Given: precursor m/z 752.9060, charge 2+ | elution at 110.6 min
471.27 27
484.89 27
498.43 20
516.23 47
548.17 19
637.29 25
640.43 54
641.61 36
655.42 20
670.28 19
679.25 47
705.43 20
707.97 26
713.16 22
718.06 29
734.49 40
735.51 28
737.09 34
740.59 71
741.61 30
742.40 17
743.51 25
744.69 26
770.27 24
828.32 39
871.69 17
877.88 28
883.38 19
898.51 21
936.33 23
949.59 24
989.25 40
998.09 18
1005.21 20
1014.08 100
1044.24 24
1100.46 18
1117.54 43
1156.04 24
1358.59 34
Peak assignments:
516.23: y4+
743.51: y6+
989.25: b9+
1117.54: b10+
1358.59: b12+
1100.46: b10-NH3+
Top candidate: DVAESIFNIQLQK (confidence 90%)
Elemental formula: C67H109N17O22
Mass error: +2.7 ppm
Explained intensity: 17%
Source protein: Propanediol dehydratase large subunit PduC (pduC, A0A4P9C890)
Residues: 483-495
Species: Eubacterium maltosivorans
Neutral mass: 1503.797 Da
Order not fixed by the main ion series: D1-F7, N8-I9, L11-Q12

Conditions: Source organism: Eubacterium maltosivorans. Sample details: material: cells; time: late exponential phase. Digestion: trypsin. Acquisition details: instrument LTQ Orbitrap, fragmentation CID. The fragment scans are low resolution (about ±0.5 m/z).